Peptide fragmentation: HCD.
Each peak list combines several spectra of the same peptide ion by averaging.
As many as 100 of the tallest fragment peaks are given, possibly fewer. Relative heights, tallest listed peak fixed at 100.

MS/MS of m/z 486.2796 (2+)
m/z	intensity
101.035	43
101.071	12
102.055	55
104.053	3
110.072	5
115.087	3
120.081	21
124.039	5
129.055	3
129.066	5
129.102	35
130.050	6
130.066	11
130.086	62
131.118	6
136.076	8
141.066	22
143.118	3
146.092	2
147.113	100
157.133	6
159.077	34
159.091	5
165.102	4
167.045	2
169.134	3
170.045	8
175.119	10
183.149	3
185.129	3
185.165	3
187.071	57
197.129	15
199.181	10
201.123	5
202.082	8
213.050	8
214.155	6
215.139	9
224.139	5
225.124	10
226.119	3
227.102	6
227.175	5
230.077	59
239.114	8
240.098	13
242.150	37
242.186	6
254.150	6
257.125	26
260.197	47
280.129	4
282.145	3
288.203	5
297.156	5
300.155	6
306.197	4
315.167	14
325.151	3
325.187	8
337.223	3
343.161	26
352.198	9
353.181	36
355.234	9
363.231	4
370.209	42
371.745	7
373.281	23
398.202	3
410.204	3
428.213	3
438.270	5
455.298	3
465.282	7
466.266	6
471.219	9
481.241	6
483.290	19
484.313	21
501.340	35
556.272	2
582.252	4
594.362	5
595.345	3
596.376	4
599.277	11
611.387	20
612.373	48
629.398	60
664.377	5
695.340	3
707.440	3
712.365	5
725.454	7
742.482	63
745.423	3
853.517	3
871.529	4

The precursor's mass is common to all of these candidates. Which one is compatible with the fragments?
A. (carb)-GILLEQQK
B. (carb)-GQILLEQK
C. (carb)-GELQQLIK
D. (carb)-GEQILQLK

C, (carb)-GELQQLIK. Ion matches (b and y): 3 for A, 3 for B, 14 for C and 10 for D.

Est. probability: 99%
Assigned peaks: y1 (147.113), y2 (260.197), y3 (373.281), y4 (501.340), y5 (629.398), y6 (742.482), y6^2 (371.745), y7 (871.529), b1 (101.035), b2 (230.077), b3 (343.161), b4 (471.219), b5 (599.277), b6 (712.365), y1-H2O (129.102), y1-NH3 (130.086), y2-H2O (242.186), y4-NH3 (484.313), y5-NH3 (612.373), y6-NH3 (725.454), y6-NH3^2 (363.231), y7-H2O (853.517), b3-H2O (325.151), b5-NH3 (582.252), b6-NH3 (695.340), a2 (202.082), a3 (315.167), int LI-CO (199.181), int LQ-CO (214.155), int LI (227.175), int LQ (242.150), int QQ (257.125), int QLI (355.234), int LQQ (370.209), int LQQL (483.290), immonium Q (101.071), immonium E (102.055)